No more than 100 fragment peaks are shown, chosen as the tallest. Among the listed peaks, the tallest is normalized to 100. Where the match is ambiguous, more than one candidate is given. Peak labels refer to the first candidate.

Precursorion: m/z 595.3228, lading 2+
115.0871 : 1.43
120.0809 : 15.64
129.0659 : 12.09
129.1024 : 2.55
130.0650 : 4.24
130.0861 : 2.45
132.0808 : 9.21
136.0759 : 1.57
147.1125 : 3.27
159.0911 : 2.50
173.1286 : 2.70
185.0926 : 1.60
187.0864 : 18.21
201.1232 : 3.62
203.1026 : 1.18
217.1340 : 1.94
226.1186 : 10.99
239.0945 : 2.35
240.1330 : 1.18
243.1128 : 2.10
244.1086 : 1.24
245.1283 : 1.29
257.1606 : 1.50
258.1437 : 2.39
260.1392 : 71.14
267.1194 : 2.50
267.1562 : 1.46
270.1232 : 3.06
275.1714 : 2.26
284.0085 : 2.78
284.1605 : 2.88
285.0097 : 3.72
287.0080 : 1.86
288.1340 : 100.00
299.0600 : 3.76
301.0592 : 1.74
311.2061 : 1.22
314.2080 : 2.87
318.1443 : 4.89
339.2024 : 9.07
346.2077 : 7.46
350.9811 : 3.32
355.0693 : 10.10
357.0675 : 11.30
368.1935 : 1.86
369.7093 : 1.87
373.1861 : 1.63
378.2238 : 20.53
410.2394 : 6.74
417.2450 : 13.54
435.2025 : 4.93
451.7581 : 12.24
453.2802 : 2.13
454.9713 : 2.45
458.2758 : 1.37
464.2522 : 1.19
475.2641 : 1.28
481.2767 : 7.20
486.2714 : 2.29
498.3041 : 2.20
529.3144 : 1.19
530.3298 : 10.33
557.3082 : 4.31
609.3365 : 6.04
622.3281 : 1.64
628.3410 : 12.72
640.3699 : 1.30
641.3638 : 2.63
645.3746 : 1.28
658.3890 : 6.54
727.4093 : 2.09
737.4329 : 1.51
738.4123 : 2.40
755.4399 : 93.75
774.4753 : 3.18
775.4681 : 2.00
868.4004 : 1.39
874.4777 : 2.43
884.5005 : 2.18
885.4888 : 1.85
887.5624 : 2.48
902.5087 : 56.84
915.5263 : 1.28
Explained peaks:
y1 +K	147.1125
y2 +Q	275.1714
y3 +A	346.2077
y4 +A	417.2450
y5 +I	530.3298
y6 +Q	658.3890
y7 +P	755.4399
y7^2+	378.2238
y8 +F	902.5087
y8^2+	451.7581
b2 +TW	288.1340
b3 +F	435.2025
y1-H2O	129.1024
y1-NH3	130.0861
y2-H2O	257.1606
y2-NH3	258.1437
y6-NH3	641.3638
y7-NH3	738.4123
y7-NH3^2+	369.7093
y8-NH3	885.4888
b2-H2O	270.1232
a2	260.1392
FP-CO internal	217.1340
PQ internal	226.1186
FP internal	245.1283
PQI internal	339.2024
FPQ internal	373.1861
PQIA internal	410.2394
PQIAA internal	481.2767
FPQI internal	486.2714
PQIAAQ internal	609.3365
imm(F)	120.0809
imm(W)	159.0911
Hits:
- TWFPQIAAQK (prob. 0.99)
Theoretical neutral mass: 1188.6291 Da
Cleavages seen: 8 of 9
Protein match: Circadian-associated transcriptional repressor (CIART, Q8N365)
Protein's organism: Homo sapiens
Measured neutral mass: 1188.631 Da
Order not shown by the fragments: T1-W2

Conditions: Species sampled: Homo sapiens. The digesting enzyme was trypsin. Fragmentation type: HCD.